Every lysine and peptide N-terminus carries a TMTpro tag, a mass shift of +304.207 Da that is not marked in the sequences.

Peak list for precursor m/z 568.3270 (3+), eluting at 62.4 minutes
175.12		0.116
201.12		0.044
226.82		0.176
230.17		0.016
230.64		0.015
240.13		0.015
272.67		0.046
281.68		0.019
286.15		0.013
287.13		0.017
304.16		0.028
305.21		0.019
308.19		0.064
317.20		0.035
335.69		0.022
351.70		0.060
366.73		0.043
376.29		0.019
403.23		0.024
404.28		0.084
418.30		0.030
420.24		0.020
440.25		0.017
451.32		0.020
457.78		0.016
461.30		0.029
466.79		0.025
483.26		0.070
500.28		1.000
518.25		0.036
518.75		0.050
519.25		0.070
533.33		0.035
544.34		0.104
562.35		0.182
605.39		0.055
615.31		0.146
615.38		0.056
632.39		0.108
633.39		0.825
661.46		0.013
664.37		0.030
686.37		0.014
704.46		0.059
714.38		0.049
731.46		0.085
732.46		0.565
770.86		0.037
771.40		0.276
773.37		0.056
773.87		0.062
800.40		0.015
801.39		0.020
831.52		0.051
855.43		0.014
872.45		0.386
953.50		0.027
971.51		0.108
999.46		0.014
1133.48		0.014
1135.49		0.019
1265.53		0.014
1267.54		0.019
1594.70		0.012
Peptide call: VGTAVVTGVDPVER - 0.99
Modifications: only the fixed ones | Calculated mass: 1701.9586 Da | Error: +0.3 ppm | Intensity explained: 76% | Cleavages seen: 13 of 13 | Source protein: Alanine--tRNA ligase (alaS, P61698) | Taxon: Bdellovibrio bacteriovorus | Precursor neutral mass: 1701.959 Da | Order taken from the database: none
Explained peaks:
y1	175.12
y2	304.16
y3	403.23
y4	500.28
y5	615.31
y6	714.38
y7	771.40
y8	872.45
y9	971.51
b1	404.28
b2	461.30
b3	562.35
b4	633.39
b5	732.46
b6	831.52
y2-H2O	286.15
y2-NH3	287.13
y4-NH3	483.26
y8-NH3	855.43
y9-H2O	953.50
b3-H2O	544.34
b4-H2O	615.38
a1	376.29
a4	605.39
a5	704.46
int. VT	201.12
whole tag	305.21

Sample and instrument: The sample was obtained from Bdellovibrio bacteriovorus HD100. Sample details: strain: HD100 and K-12 MG1655; material: cell pellet; genotype: wild type; medium: Ca/HEPES buffer. Proteins were proteolysed with trypsin. Tandem mass spectra were obtained on Orbitrap Fusion Lumos.